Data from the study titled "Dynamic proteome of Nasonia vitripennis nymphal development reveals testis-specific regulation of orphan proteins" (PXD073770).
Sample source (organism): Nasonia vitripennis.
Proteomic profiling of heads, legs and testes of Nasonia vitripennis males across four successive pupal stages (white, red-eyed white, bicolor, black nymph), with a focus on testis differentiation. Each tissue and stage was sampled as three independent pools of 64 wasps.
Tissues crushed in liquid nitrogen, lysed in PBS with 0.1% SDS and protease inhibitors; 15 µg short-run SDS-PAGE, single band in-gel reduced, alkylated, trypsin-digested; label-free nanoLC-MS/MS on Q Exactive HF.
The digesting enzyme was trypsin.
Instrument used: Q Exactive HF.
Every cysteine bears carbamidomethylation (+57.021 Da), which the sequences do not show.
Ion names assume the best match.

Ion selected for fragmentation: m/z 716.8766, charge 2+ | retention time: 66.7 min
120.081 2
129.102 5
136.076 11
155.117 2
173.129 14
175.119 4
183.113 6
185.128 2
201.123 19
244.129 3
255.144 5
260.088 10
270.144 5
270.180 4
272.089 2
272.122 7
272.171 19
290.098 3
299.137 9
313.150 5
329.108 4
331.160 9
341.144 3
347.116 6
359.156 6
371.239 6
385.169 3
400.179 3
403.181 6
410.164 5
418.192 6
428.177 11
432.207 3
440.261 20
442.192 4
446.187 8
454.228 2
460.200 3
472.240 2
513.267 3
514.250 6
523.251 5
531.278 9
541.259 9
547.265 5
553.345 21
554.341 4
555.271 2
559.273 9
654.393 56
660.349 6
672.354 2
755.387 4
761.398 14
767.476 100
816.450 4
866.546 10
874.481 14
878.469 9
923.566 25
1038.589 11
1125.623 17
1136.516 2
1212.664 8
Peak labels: no ion series assigned
Best match: unknown
Precursor neutral mass: 1431.739 Da